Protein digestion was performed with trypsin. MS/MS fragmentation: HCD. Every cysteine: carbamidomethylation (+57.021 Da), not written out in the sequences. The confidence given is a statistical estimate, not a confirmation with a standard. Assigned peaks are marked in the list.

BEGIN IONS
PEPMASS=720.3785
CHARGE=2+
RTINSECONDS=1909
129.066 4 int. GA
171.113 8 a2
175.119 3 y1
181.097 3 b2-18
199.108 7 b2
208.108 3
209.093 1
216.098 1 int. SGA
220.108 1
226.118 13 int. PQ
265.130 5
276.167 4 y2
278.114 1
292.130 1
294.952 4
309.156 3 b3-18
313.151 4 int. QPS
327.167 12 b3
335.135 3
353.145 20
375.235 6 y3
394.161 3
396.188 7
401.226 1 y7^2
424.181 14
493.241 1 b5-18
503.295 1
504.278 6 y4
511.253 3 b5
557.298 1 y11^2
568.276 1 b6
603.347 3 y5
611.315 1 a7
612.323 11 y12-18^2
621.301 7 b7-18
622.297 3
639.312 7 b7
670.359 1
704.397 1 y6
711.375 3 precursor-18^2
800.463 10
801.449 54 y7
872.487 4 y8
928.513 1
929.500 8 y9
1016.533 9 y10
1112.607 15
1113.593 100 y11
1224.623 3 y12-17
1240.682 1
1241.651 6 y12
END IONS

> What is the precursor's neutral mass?
1438.742 Da [(m/z − 1.00728) × 2].

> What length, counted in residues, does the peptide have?
Residue count: 14.

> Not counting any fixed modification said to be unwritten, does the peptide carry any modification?
Yes, report deamidation on Q11.

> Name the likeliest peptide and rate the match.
{"TPQPSGAPTVQ[Deamidated]VTR": "near certain"}

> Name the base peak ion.
At m/z 1113.593: y11, corresponding to the last 11 residues (PSGAPTVQVTR), charge 1+.

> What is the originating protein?
Neurogenin-3 (NEUROG3, Q9Y4Z2), residues 2 to 15.

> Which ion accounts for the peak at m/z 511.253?
m/z 511.253 is identified as b5, representing the first 5 residues (TPQPS), charge 1+.

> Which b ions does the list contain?
b2, b3, b5, b6 and b7.